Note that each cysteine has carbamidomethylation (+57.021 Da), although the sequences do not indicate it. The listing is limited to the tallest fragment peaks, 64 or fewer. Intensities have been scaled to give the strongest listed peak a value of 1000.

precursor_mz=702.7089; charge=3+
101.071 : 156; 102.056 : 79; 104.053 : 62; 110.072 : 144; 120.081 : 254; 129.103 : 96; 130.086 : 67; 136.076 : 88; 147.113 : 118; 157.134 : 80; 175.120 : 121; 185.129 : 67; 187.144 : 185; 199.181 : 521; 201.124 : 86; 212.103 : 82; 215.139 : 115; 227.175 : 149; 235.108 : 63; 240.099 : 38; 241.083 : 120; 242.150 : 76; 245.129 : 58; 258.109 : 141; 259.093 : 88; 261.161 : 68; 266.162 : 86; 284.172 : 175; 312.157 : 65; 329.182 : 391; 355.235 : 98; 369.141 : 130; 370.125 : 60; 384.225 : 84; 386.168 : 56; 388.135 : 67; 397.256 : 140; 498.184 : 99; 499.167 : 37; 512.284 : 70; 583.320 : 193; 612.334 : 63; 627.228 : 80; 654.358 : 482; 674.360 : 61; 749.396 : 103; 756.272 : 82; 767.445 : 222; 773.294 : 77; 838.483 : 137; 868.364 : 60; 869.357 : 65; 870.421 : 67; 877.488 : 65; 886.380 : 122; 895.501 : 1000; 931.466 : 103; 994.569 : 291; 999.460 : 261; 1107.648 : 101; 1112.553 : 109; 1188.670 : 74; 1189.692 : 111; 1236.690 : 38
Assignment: LIQEQEQ[+0.9840]ELVGALAADLHK
Chance of being right: 0.75
Alternatives: LIQEQ[+0.9840]EQELVGALAADLHK [0.20]
Source protein: Aldehyde dehydrogenase, dimeric NADP-preferring (ALDH3A1, P30838)
Observed mass: 2105.105 Da
Identified fragments for the leading candidate: Imm-Q at 101.07, Imm-E at 102.06, Imm-H at 110.07, y1-H2O at 129.10, y1-NH3 at 130.09, y1 at 147.11, AL-CO internal at 157.13, AL internal at 185.13, a2 at 199.18, b2 at 227.18, QE-H2O internal at 240.10, EQ[+0.9840]-H2O internal at 241.08, IQ internal at 242.15, QE internal at 258.11, EQ[+0.9840] internal at 259.09, y2-H2O at 266.16, y2 at 284.17, b3 at 355.24, EQ[+0.9840]E-H2O internal at 370.13, y7^2+ at 384.23, QEQ internal at 386.17, EQ[+0.9840]E internal at 388.14, y3 at 397.26, y4 at 512.28, y5 at 583.32, b5 at 612.33, y6 at 654.36, y7 at 767.45, y8 at 838.48, b7 at 870.42, y9-H2O at 877.49, y9 at 895.50, y17-H2O^2+ at 931.47, y10 at 994.57, b8 at 999.46, y11 at 1107.65, b9 at 1112.55, y12 at 1236.69

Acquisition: Biological source: Homo sapiens. Sample details: material: stimulated saliva; extract: LysC and trypsin digest; method: nano-LC C18 reversed phase, Q Exactive HF, top12 DDA HCD. The digestion used trypsin. Peptides were fragmented with HCD.